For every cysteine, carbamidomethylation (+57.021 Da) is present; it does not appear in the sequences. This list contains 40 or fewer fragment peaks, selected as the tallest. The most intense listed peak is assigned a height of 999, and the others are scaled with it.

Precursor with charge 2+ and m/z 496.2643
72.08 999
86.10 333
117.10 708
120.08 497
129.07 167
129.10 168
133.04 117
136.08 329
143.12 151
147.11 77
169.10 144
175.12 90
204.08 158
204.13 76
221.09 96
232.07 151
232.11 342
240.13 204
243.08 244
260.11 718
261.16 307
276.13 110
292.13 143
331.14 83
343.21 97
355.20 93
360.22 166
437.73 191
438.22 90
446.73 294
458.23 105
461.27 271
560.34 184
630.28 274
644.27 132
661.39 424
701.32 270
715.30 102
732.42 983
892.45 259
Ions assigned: y1+ +K = 147.11; y2+ +G = 204.13; y3+ +G = 261.16; y4+ +V = 360.22; y5+ +T = 461.27; y6+ +V = 560.34; y7+ +T = 661.39; y8+ +A = 732.42; y9+ +C = 892.45; y9++ = 446.73; b2+ +VC = 260.11; b3+ +A = 331.14; y1-H2O+ = 129.10; y9-H2O++ = 437.73; y9-NH3++ = 438.22; a2+ = 232.11; internal CA-CO = 204.08; internal CA = 232.07; immonium V = 72.08; immonium C(cam) = 133.04
Suggested sequence: VCATVTVGGK
Assignment confidence: 0.99
Could also be: n/a
Formula: C41H74N12O14S | Mass error: -2.8 ppm | Cleavages seen: 9 of 9 | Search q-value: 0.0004 | Source protein: Staphylococcal nuclease domain-containing protein 1 (PSYICH_LOCUS7864, A0A9P0CYG5) | Organism: Psylliodes chrysocephalus

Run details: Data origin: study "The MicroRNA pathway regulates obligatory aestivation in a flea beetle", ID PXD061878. The origin of the sample is Psylliodes chrysocephalus. Protein cleavage by trypsin. MS instrument: Q Exactive | fragmentation: HCD.